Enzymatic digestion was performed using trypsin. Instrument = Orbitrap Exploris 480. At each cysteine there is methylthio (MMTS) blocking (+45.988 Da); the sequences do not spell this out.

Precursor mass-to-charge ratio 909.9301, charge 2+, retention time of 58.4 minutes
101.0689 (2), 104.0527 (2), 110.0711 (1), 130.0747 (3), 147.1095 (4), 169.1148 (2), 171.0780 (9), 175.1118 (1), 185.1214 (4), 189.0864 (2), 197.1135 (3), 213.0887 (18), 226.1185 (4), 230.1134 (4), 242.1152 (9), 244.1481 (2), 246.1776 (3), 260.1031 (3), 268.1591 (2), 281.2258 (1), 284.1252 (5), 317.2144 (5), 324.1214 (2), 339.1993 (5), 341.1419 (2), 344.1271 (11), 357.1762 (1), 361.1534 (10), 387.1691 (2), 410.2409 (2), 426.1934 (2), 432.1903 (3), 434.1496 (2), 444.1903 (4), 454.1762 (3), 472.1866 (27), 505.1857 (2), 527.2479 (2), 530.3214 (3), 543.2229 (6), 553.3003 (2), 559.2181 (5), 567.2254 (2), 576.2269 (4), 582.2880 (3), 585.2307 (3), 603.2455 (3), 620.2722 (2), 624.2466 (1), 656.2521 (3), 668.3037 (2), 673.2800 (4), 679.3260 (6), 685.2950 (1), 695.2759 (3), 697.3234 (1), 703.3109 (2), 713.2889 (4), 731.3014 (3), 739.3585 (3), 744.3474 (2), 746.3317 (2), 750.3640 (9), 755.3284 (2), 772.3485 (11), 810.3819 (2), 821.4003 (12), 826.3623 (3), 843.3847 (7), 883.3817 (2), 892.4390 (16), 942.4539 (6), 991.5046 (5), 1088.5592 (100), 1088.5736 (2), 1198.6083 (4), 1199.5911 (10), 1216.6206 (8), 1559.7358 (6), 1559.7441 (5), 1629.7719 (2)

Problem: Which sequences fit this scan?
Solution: STAPDMQPVAAACNVAVK
ID confidence: 0.99

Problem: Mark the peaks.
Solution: imm. M at 104.0527, b2-H2O at 171.0780, b2 at 189.0864, int PD at 213.0887, int QP at 226.1185, b3-H2O at 242.1152, y2 at 246.1776, int APD at 284.1252, y3 at 317.2144, int PVAA at 339.1993, int PDM at 344.1271, b4 at 357.1762, int PVAAA at 410.2409, int ACNV at 434.1496, int PDMQ at 472.1866, b6-H2O at 585.2307, b6 at 603.2455, int PDMQPV at 668.3037, y6 at 679.3260, a7 at 703.3109, b7-H2O at 713.2889, b7 at 731.3014, y7 at 750.3640, y8 at 821.4003, y9 at 892.4390, y10 at 991.5046, y11 at 1088.5592, y12-NH3 at 1199.5911, y12 at 1216.6206, y15 at 1559.7358

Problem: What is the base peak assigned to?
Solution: The annotation at m/z 1088.5592 is y11, which stands for the last 11 residues (PVAAACNVAVK), charge 1+.